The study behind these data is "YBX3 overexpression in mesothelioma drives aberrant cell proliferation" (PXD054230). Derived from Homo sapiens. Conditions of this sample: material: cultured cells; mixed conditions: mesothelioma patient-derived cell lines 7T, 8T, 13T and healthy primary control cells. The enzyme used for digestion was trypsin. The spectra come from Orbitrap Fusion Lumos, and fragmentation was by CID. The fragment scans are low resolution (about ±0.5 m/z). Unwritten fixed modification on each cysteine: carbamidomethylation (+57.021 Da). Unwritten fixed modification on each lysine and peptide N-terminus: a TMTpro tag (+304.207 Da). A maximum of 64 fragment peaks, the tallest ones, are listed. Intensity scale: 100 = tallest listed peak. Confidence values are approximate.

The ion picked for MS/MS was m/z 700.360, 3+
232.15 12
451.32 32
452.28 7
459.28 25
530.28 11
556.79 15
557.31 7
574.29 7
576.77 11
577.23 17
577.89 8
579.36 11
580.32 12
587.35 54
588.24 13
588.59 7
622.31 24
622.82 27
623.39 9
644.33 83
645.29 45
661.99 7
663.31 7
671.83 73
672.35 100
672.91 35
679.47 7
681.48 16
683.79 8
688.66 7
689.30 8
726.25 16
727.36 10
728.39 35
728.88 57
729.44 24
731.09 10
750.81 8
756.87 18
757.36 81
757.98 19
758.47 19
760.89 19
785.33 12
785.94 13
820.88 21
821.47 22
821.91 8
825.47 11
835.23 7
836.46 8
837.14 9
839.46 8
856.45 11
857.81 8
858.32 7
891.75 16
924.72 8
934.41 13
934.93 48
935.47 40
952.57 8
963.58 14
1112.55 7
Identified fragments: y2 at 232.15, y4 at 459.28, y5 at 530.28, y11^2 at 574.29, y6 at 587.35, y6 M+1 at 588.24, y7 at 644.33, y7 M+1 at 645.29, b9^2 at 671.83, b10^2 at 728.39, b11^2 at 756.87, y8 at 757.36, y15-H2O^2 at 757.98, b12^2 at 785.33, b13^2 at 820.88, b5 at 839.46, y9 at 856.45, b15^2 at 934.93, b6-NH3 at 935.47, b6 at 952.57, b7 at 1112.55
Suggested sequence: FDTGNLCMVIGGANLGR 0.99
Modified residues: only the fixed ones; Chemical formula: C83[13C]7H148N24[15N]2O27S2; Calculated monoisotopic mass: 2098.0624 Da; Explained intensity: 48%; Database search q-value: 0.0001; From protein: Small ribosomal subunit protein eS4, Y isoform 1 (RPS4Y1, P22090); Order taken from the database: F1-N5, N14-L15, G16-R17